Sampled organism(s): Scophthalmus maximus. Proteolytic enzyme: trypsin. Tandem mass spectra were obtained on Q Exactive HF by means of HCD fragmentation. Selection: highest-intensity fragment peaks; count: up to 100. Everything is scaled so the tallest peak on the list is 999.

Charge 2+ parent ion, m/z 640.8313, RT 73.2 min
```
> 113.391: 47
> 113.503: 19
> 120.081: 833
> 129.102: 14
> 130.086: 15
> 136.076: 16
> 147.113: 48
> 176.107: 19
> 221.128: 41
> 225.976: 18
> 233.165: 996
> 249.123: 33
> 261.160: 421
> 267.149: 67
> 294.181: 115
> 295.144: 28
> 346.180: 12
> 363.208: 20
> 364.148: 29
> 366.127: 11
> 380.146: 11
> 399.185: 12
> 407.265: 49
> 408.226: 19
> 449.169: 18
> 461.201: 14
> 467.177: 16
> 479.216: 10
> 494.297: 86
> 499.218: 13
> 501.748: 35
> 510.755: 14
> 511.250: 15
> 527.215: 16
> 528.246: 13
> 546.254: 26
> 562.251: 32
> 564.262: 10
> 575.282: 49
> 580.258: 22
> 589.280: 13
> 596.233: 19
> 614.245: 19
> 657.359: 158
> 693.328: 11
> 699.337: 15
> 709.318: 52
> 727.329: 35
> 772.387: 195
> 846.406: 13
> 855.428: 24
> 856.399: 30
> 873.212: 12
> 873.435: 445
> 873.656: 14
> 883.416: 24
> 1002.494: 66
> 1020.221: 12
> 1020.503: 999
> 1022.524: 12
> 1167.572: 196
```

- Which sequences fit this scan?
  LFFTDYSLFK
P(correct): 99%

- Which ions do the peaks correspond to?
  [(120.08, "Imm-F"), (129.10, "y1-H2O"), (130.09, "y1-NH3"), (136.08, "Imm-Y"), (147.11, "y1"), (221.13, "internal FT-CO"), (233.17, "a2"), (249.12, "internal FT"), (261.16, "b2"), (267.15, "internal FF-CO"), (294.18, "y2"), (295.14, "internal FF"), (364.15, "internal FTD"), (366.13, "internal DYS"), (380.15, "internal TDY"), (407.27, "y3"), (408.23, "b3"), (467.18, "internal TDYS"), (479.22, "internal DYSL"), (494.30, "y4"), (501.75, "y8-H2O²⁺"), (510.76, "y8²⁺"), (527.22, "internal FTDY"), (575.28, "y9-H2O²⁺"), (657.36, "y5"), (772.39, "y6"), (855.43, "y7-H2O"), (873.44, "y7"), (1002.49, "y8-H2O"), (1020.50, "y8"), (1167.57, "y9")]

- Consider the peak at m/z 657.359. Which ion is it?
  m/z 657.359 is labelled y5, which refers to the last 5 residues (YSLFK), charge 1+.

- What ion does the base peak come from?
  Peak m/z 1020.503 -> y8: the last 8 residues (FTDYSLFK), charge 1+.